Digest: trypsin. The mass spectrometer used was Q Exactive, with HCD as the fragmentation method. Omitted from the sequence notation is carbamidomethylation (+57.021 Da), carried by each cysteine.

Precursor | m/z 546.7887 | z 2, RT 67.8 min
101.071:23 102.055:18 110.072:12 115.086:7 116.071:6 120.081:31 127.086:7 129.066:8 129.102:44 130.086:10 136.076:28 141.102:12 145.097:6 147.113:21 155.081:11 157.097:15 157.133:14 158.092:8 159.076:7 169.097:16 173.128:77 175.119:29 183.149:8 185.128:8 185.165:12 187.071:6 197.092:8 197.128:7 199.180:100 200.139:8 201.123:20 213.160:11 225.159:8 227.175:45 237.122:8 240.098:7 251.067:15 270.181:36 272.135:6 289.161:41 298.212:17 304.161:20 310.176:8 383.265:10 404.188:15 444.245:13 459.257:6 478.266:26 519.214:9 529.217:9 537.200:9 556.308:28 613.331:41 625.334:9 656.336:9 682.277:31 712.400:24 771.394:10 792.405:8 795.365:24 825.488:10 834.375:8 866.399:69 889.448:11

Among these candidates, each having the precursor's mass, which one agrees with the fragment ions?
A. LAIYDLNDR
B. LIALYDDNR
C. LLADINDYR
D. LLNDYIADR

B
Looking at matched b and y ions, we get 5 for A, 9 for B, 5 for C and 3 for D.

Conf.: high
Fragment ions:
a2 199.18
y7 866.40
b2 227.18
y2 289.16
y5 682.28
y1 175.12
immonium Y 136.08
y6 795.37
b3 298.21
y3 404.19
y4 519.21
y1-NH3 158.09
y2-NH3 272.14